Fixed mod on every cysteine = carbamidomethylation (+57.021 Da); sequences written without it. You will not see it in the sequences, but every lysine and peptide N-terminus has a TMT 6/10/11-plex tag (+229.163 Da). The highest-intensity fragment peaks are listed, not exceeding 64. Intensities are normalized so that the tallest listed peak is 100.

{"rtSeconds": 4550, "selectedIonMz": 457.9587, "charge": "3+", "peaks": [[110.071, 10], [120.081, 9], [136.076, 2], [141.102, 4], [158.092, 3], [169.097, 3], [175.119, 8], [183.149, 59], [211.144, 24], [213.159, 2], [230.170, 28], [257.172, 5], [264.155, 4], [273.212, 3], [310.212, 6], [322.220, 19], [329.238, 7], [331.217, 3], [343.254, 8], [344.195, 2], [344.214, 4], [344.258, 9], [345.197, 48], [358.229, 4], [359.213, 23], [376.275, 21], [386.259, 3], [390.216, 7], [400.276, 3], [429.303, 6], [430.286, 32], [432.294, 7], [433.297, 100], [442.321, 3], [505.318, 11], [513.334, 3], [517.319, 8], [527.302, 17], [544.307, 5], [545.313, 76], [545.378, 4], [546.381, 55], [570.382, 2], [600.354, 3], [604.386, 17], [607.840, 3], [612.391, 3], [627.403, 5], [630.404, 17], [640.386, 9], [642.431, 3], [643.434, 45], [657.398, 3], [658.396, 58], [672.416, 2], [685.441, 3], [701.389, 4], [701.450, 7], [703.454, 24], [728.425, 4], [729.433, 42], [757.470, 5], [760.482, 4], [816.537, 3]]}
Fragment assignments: y2 = 433.30, b3 = 545.31, internal PL-CO = 183.15, b4 = 658.40, y3 = 546.38, b1 = 345.20, y4 = 643.43, b5 = 729.43, a2 = 430.29, whole tag = 230.17, internal PL = 211.14, y1 = 376.28, y4^2 = 322.22, a4 = 630.40, b3-H2O = 527.30, b4-H2O = 640.39, a3 = 517.32, internal AP-CO = 141.10, internal AP = 169.10
Best candidate: DLSLAPLGK - 99%
Monoisotopic mass: 1370.8539 Da; Precursor error: +0.3 ppm; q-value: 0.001; Neutral mass: 1370.854 Da

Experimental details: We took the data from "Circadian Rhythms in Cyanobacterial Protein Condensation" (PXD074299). Sample source (organism): Synechococcus elongatus PCC 7942 = FACHB-805. Sample conditions: strain: PCC 7942; time: dusk; extract: insoluble pellet fraction. Proteins were cut into peptides with trypsin. Spectra from Orbitrap Fusion Lumos, fragmentation method HCD.